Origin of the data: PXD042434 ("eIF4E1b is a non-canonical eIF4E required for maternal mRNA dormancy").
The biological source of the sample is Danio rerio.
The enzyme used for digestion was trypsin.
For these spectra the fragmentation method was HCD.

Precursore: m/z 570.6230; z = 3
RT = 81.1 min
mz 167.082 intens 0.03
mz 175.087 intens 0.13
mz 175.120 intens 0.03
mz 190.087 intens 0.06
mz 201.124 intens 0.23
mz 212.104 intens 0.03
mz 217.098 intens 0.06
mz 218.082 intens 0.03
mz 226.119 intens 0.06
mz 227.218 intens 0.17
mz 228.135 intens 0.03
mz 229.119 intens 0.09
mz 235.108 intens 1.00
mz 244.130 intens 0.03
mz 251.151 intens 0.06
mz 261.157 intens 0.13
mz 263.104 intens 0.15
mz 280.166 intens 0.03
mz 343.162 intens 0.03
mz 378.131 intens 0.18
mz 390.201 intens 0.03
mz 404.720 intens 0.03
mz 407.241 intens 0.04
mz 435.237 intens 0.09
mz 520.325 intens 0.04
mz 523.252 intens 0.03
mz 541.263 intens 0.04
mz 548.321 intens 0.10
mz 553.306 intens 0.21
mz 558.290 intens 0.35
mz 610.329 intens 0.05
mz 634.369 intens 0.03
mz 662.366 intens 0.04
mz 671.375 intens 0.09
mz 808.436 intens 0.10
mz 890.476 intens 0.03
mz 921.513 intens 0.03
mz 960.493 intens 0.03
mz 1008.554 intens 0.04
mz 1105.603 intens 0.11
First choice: DFDLNPSLHLPAENK
Estimated probability: 99%
Mods: none; Calculated mass: 1708.8420 Da; Mass error: +3.0 ppm; Cleavages seen: 11 of 14; Protein match: Nardilysin (nrd1a, A0AC58HPQ1); Residues: 582-596; Taxon: Danio rerio; Residues whose order the peaks leave open: D1-F2, P11-A12, N14-K15
Explained peaks:
a2 235.108
y5 558.290
internal-SL 201.124
y10^2 553.306
b3 378.131
b2 263.104
y2 261.157
y10 1105.603
internal-PSLHL 548.321
y7 808.436
y6 671.375
internal-DL 229.119
internal-PSLH 435.237
internal-LH 251.151
y11^2 610.329
y9 1008.554
y5-NH3 541.263
internal-LN 228.135
y3 390.201
internal-NP 212.104
y8 921.513
internal-DLN 343.162
y2-NH3 244.130
y7^2 404.720